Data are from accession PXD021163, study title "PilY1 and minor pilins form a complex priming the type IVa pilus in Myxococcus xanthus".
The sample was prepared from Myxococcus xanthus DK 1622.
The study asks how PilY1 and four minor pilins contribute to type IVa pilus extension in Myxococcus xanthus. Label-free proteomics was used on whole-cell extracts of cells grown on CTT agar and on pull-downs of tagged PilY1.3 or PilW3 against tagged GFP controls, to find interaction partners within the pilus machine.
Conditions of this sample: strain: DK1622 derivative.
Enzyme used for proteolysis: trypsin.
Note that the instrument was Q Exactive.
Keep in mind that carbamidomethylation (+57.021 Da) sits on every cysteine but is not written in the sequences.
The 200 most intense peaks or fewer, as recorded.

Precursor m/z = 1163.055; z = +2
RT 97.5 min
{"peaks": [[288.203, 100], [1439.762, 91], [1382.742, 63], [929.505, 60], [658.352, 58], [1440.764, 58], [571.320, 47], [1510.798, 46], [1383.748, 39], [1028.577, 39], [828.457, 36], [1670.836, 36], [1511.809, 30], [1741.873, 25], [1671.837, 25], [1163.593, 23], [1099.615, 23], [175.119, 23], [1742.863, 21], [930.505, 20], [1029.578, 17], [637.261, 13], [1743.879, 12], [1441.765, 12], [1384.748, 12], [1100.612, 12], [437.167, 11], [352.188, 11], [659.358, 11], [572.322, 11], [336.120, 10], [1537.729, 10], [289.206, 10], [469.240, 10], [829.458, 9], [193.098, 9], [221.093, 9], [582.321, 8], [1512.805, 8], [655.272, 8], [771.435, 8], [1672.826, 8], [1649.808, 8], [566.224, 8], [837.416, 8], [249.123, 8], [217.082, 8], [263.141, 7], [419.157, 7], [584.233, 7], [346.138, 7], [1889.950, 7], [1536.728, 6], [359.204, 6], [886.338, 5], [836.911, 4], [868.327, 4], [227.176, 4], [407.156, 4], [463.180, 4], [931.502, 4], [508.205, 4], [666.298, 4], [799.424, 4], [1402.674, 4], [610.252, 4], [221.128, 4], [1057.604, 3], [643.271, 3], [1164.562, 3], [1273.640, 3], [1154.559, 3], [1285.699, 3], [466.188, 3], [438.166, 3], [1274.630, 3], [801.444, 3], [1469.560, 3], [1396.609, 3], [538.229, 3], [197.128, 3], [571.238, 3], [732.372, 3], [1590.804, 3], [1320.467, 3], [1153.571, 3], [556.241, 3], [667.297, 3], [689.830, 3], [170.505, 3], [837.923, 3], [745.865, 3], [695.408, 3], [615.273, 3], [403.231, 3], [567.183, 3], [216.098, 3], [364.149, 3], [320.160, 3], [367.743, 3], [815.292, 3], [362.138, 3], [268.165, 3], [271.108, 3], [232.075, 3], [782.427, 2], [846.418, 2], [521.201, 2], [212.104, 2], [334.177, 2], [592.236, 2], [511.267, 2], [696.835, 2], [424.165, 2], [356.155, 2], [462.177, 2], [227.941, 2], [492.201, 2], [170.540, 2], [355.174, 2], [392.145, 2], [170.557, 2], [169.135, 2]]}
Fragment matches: 175.119 (y1); 288.203 (y2); 403.231 (y3); 571.320 (y5); 658.352 (y6); 771.435 (y7); 828.457 (y8); 929.505 (y9); 1028.577 (y10); 1099.615 (y11); 1285.699 (y12); 1382.742 (y13); 1439.762 (y14); 1510.798 (y15); 1670.836 (y16); 1741.873 (y17); 221.093 (b2); 336.120 (b3); 437.167 (b4); 584.233 (b5); 655.272 (b6); 886.338 (b8); 1396.609 (b13); 419.157 (b4-H2O); 566.224 (b5-H2O); 637.261 (b6-H2O); 868.327 (b8-H2O); 193.098 (a2); 556.241 (a5); 217.082 (int. DT); 221.128 (int. TF-CO); 232.075 (int. AC); 249.123 (int. TF); 320.160 (int. TFA); 346.138 (int. DTF-H2O); 355.174 (int. PWA); 364.149 (int. DTF); 289.206 (y2 isotope); 438.166 (b4 isotope); 572.322 (y5 isotope); 659.358 (y6 isotope); 829.458 (y8 isotope); 930.505 (y9 isotope); 931.502 (y9 2nd isotope); 1029.578 (y10 isotope); 1100.612 (y11 isotope); 1383.748 (y13 isotope); 1384.748 (y13 2nd isotope); 1440.764 (y14 isotope); 1441.765 (y14 2nd isotope); 1511.809 (y15 isotope); 1512.805 (y15 2nd isotope); 1671.837 (y16 isotope); 1672.826 (y16 2nd isotope); 1742.863 (y17 isotope); 1743.879 (y17 2nd isotope)
ID: GYDTFACAGPWAVTGLSPADLR, probability 99%
Explained intensity: 81% | From protein: Fumarylacetoacetate hydrolase family protein (MXAN_5926, Q1CZW0) | Protein's organism: Myxococcus xanthus | Order taken from the database: G1-Y2, P18-A19